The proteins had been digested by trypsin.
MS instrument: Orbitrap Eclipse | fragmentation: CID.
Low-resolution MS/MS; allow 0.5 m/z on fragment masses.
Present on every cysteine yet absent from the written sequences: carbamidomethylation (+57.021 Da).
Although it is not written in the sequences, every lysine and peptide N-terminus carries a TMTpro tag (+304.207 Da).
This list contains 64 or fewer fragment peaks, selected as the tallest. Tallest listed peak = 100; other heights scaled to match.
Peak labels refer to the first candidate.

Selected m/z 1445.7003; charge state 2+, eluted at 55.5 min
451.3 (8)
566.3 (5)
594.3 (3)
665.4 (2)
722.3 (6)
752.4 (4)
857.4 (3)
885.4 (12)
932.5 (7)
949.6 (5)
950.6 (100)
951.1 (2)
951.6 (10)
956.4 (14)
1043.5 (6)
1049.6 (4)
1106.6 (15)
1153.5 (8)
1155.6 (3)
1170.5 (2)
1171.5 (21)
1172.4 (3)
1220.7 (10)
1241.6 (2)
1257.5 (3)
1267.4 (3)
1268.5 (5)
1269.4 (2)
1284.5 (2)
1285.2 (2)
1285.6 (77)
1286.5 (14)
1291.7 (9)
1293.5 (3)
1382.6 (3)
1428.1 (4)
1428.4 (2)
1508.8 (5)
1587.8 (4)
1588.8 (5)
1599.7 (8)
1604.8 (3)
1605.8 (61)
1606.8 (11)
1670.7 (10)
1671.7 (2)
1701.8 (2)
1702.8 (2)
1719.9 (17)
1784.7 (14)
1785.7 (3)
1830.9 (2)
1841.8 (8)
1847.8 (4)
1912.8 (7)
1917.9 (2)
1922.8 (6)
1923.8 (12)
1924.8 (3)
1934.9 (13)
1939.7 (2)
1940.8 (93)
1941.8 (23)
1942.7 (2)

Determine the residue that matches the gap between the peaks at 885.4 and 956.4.
The gap equals 71.0 and corresponds to alanine (A), which has a residue mass of 71.0.

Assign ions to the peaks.
y1+ = 451.3, y3+ = 665.4, y4+ = 752.4, y6+ = 950.6, y7+ = 1049.6, y8+ = 1106.6, y9+ = 1220.7, y10+ = 1291.7, y12+ = 1508.8, y13+ = 1605.8, y14+ = 1719.9, y15+ = 1847.8, y16+ = 1934.9, b2+ = 594.3, b3+ = 722.3, b4+ = 885.4, b5+ = 956.4, b6+ = 1043.5, b7+ = 1171.5, b8+ = 1285.6, b9+ = 1382.6, b11+ = 1599.7, b12+ = 1670.7, b13+ = 1784.7, b14+ = 1841.8, b15+ = 1940.8, y6-H2O+ = 932.5, y13-H2O+ = 1587.8, y13-NH3+ = 1588.8, y14-H2O+ = 1701.8, y15-NH3+ = 1830.9, y16-NH3+ = 1917.9, b7-H2O+ = 1153.5, b8-H2O+ = 1267.4, b8-NH3+ = 1268.5, b15-H2O+ = 1922.8, b15-NH3+ = 1923.8, a4+ = 857.4, a8+ = 1257.5, a15+ = 1912.8, b7+ iso1 = 1172.4, b8-NH3+ iso1 = 1269.4, b8+ iso1 = 1286.5, y13+ iso1 = 1606.8, b12+ iso1 = 1671.7, b13+ iso1 = 1785.7, b15-NH3+ iso1 = 1924.8, b15+ iso1 = 1941.8

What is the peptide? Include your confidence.
CEQYASQNPGCANGVPTSVDK
Conf.: 0.99

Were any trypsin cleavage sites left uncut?
No site was missed.

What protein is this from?
Amine oxidase (KY5_6313, A0A291QHY4), residues 353 to 373.